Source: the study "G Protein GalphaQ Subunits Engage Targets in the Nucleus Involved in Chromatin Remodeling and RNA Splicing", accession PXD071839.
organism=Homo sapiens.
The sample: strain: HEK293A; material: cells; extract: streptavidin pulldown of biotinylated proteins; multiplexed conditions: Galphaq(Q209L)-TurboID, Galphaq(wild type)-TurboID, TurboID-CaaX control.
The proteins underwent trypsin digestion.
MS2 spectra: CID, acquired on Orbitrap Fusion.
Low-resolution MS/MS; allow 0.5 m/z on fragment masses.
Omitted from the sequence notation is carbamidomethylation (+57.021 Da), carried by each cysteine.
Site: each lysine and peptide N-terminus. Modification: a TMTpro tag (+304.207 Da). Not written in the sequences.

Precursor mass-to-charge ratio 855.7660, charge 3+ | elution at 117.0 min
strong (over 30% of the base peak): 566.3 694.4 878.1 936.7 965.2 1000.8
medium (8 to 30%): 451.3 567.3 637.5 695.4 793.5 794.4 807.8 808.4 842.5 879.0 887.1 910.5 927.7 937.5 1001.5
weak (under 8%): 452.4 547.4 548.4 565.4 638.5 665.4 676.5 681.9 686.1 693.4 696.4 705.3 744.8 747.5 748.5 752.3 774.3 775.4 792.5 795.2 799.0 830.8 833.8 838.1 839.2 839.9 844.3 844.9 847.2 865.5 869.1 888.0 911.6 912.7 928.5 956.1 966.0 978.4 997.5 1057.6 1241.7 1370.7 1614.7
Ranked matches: {"LESLYSDEEDESAVGADK": "99%"}
Mods: only the fixed ones; Chemical formula: C97[13C]14H175N21[15N]4O43; Mass error: +5.3 ppm; Share of listed intensity explained: 77%; Bond coverage: 12 of 17; Protein match: Solute carrier family 12 member 4 (SLC12A4, Q9UP95); Position in protein: 962-979; Protein's organism: Homo sapiens; Measured neutral mass: 2564.276 Da; Order not shown by the fragments: L1-E2, S3-L4, D7-E8, D10-E11, S12-A13
Fragment annotation: {"451.3": "y_1", "452.4": "y_1 isotope", "547.4": "b_2", "548.4": "y_2-H2O", "566.3": "y_2", "567.3": "y_2 isotope", "637.5": "y_3", "638.5": "y_3 isotope", "676.5": "y_4-H2O", "694.4": "y_4", "695.4": "y_4 isotope", "747.5": "b_4", "748.5": "b_4 isotope", "793.5": "y_5", "794.4": "y_5 isotope", "799.0": "b_11-H2O 2+", "807.8": "b_11 2+", "842.5": "b_12-H2O 2+", "878.1": "b_13-H2O 2+", "887.1": "b_13 2+", "910.5": "b_5", "911.6": "b_5 isotope", "927.7": "b_14-H2O 2+", "936.7": "b_14 2+", "965.2": "b_15 2+", "997.5": "b_6", "1000.8": "b_16 2+", "1241.7": "b_8", "1370.7": "b_9", "1614.7": "b_11"}